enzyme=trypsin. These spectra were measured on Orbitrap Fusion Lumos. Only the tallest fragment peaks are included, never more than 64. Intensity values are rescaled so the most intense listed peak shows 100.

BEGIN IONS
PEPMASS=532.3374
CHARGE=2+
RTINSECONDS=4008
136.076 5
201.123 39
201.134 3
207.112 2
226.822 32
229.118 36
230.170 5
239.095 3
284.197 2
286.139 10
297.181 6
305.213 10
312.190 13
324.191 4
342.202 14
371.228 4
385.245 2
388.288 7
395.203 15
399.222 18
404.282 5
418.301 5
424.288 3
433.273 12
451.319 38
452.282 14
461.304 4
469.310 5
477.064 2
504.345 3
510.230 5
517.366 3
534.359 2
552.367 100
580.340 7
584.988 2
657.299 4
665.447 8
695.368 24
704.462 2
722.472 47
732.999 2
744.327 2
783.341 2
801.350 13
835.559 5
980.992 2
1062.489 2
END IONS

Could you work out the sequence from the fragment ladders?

Neutral precursor mass: 1062.660 Da, from m/z 532.3374 at charge 2+.

Here is the y series, read from the C-terminus and starting from water plus a proton (19.018):
y1 451.319: +432.301 = K(+304.21)
y2 552.367: +101.048 = T
y3 665.447: +113.080 = L/I
y4 722.472: +57.025 = G
y5 835.559: +113.087 = L/I
Spacing between the final y ion and MH+: 228.11 = a gap that could be D + L/I, or E + V, or M + P

Start at 1.007 (a proton) and follow the b series from the N-terminus:
b2 229.118: +228.111 = a gap that could be D + L/I, or E + V, or M + P
b3 342.202: +113.084 = L/I
b4 399.222: +57.020 = G
From the final b ion to the whole peptide (MH+ minus water): 646.43 = residues not identified by this step

Together the steps give {228.111}LGLTK(tmtpro), with each open stretch written as its mass. I and L are not distinguished.

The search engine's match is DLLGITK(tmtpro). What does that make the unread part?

Gap 228.111 -> DL (228.111)
Its calculated mass is 1062.661 Da, and the precursor gives 1062.660.

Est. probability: 98%
Peaks accounted for:
552.367: y(2)
722.472: y(4)
201.123: a(2)
451.319: y(1)
229.118: b(2)
399.222: b(4)
342.202: b(3)
305.213: whole tag
665.447: y(3)
835.559: y(5)
371.228: a(4)
324.191: b(3)-H2O
284.197: int(LLG)
704.462: y(4)-H2O
385.245: int(LGIT)
534.359: y(2)-H2O